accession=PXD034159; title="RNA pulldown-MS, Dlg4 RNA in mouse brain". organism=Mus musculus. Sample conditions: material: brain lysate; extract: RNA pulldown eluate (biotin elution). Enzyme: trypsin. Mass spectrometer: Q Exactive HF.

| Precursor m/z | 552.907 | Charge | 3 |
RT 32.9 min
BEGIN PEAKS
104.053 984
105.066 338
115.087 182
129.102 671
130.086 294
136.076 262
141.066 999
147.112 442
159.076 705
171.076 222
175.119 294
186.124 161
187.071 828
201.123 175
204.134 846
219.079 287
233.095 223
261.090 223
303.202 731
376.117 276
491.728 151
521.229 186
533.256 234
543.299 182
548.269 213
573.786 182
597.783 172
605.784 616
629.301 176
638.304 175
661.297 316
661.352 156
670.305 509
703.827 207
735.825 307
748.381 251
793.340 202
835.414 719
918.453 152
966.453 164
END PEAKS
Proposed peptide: ADMEDLM[Oxidation]SSKDDVGK [confident, 99%]
Elemental formula: C65H109N17O29S2
Bonds covered: 13 of 14
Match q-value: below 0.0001
Protein: Myosin-10 (Myh10, Q61879)
Organism: Mus musculus
Measured neutral mass: 1655.699 Da
Order not shown by the fragments: none
Matched peaks:
| m/z | ion |
|---|---|
| 147.112 | y1+ |
| 204.134 | y2+ |
| 303.202 | y3+ |
| 533.256 | y5+ |
| 661.352 | y6+ |
| 748.381 | y7+ |
| 835.414 | y8+ |
| 491.728 | y9++ |
| 548.269 | y10++ |
| 605.784 | y11++ |
| 670.305 | y12++ |
| 735.825 | y13++ |
| 793.340 | y14++ |
| 187.071 | b2+ |
| 129.102 | y1-H2O+ |
| 130.086 | y1-NH3+ |
| 186.124 | y2-H2O+ |
| 918.453 | y9-CH4SO+ |
| 573.786 | y11-CH4SO++ |
| 638.304 | y12-CH4SO++ |
| 661.297 | y12-H2O++ |
| 703.827 | y13-CH4SO++ |
| 159.076 | a2+ |
| 233.095 | internal ME-CO |
| 261.090 | internal ME |
| 376.117 | internal DME |
| 104.053 | imm. M |